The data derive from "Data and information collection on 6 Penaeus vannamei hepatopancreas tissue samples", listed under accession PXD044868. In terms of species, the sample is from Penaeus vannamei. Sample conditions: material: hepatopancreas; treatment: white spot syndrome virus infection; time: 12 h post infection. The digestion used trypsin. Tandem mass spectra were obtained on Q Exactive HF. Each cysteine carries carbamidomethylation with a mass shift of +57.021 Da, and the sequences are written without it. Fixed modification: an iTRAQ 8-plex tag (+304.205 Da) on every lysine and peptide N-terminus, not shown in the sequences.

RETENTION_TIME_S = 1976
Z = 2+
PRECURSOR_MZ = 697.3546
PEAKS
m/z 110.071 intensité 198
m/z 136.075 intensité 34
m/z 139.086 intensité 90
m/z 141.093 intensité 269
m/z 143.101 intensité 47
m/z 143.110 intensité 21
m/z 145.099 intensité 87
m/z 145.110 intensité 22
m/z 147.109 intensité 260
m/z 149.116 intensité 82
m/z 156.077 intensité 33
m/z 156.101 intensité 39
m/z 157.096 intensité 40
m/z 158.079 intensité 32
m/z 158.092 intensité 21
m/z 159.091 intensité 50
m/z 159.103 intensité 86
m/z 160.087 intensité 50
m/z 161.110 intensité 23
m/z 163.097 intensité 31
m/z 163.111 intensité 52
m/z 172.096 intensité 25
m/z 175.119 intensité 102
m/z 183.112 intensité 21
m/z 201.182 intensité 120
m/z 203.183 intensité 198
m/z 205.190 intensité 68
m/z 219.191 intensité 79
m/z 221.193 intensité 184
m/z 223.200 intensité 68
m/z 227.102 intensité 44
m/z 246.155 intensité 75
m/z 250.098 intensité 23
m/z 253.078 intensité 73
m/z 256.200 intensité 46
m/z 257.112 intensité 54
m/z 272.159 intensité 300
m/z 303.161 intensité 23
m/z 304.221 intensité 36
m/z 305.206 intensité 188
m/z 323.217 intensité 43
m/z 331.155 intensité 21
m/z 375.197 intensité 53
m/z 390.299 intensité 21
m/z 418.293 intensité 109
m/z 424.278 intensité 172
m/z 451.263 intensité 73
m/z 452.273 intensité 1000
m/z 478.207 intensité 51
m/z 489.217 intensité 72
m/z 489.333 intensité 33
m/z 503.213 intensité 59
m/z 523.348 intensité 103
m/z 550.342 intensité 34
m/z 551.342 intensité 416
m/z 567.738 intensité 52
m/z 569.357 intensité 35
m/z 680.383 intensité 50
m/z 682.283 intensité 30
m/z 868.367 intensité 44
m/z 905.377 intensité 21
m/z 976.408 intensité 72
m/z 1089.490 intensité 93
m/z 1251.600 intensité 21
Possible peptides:
- IAWNDDEAR (prob. 0.90)
PTMs: only the fixed ones
Monoisotopic mass: 1392.6940 Da
Bond coverage: 5 of 8
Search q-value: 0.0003
Protein: Propionyl-CoA carboxylase alpha chain, mitochondrial (C7M84_006250, A0A3R7QR84)
Protein's organism: Penaeus vannamei
Measured neutral mass: 1392.695 Da
Stretches of unproven order: W3-D6
Interpreted peaks:
175.119 y1
246.155 y2
375.197 y3
905.377 y7
976.408 y8
418.293 b1
489.333 b2
158.092 y1-NH3
390.299 a1
159.091 Imm-W